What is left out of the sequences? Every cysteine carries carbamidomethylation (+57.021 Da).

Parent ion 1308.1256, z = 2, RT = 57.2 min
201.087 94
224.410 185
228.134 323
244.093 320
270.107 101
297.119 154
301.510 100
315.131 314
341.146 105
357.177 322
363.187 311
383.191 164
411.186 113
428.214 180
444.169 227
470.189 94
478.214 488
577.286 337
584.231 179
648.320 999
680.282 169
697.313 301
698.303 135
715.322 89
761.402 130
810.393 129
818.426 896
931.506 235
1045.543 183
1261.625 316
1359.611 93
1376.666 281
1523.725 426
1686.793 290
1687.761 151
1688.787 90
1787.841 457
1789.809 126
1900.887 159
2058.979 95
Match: INEAEGTITYFDSENIGIAVDSEK - firm, 99%
Chemical formula: C113H175N27O44
Monoisotopic mass: 2614.2286 Da
Mass error: +3.1 ppm
Explained intensity: 84%
Bond coverage: 18 of 23
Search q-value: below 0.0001
Species: Streptomyces peucetius
Neutral mass: 2614.237 Da
Explained peaks:
- 363.187: y3+ +SEK
- 478.214: y4+ +D
- 577.286: y5+ +V
- 648.320: y6+ +A
- 761.402: y7+ +I
- 818.426: y8+ +G
- 931.506: y9+ +I
- 1045.543: y10+ +N
- 1261.625: y12+ +SE
- 1376.666: y13+ +D
- 1523.725: y14+ +F
- 1686.793: y15+ +Y
- 1787.841: y16+ +T
- 2058.979: y19+ +GTI
- 228.134: b2+ +IN
- 357.177: b3+ +E
- 428.214: b4+ +A
- 715.322: b7+ +EGT
- 1359.611: y13-NH3+
- 411.186: b4-NH3+
- 697.313: b7-H2O+
- 698.303: b7-NH3+
- 810.393: b8-H2O+
- 201.087: internal EA
- 244.093: internal NE
- 297.119: internal NEA-H2O
- 315.131: internal NEA
- 444.169: internal NEAE

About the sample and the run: The sample derives from Streptomyces peucetius subsp. caesius. Proteins were proteolysed with trypsin. Spectra were acquired by HCD fragmentation; the instrument was Q Exactive HF.